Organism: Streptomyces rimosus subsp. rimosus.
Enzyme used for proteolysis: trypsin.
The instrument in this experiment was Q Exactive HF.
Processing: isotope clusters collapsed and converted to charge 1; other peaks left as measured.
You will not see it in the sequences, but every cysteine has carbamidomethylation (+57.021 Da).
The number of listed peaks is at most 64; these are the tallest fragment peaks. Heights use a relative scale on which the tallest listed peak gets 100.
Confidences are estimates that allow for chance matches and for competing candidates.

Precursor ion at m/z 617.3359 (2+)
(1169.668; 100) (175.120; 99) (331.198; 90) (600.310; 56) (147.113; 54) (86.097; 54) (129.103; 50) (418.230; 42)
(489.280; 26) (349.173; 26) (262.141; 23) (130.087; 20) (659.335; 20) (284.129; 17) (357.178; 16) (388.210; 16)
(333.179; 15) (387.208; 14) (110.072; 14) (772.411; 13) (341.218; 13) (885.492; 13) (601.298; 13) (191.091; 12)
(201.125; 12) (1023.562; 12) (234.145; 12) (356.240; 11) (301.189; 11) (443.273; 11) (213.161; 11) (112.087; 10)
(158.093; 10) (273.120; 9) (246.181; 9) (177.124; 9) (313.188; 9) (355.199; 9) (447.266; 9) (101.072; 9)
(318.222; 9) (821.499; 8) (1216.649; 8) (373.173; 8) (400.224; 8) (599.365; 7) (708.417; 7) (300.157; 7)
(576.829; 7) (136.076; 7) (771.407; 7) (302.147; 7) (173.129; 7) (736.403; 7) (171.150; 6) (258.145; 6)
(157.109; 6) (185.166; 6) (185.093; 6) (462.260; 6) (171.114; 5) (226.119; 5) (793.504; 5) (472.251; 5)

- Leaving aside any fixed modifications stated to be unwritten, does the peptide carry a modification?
  Yes. Modification(s): oxidation on M4.

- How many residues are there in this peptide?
  10 residues.

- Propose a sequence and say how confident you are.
  RQVM(+15.99)QLISDK, 0.99

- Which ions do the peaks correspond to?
  86.097: imm(L/I)
101.072: imm(Q)
112.087: imm(R-NH3)
129.103: y1-H2O
130.087: y1-NH3
147.113: y1
262.141: y2
349.173: y3
356.240: a3
462.260: y4
659.335: b5
708.417: b6-CH4SO
772.411: b6
821.499: b7-CH4SO
885.492: b7
1023.562: b9-CH4SO

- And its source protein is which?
  Large ribosomal subunit protein bL17 (rplQ, A0ABY3Z470), residues 64 to 73.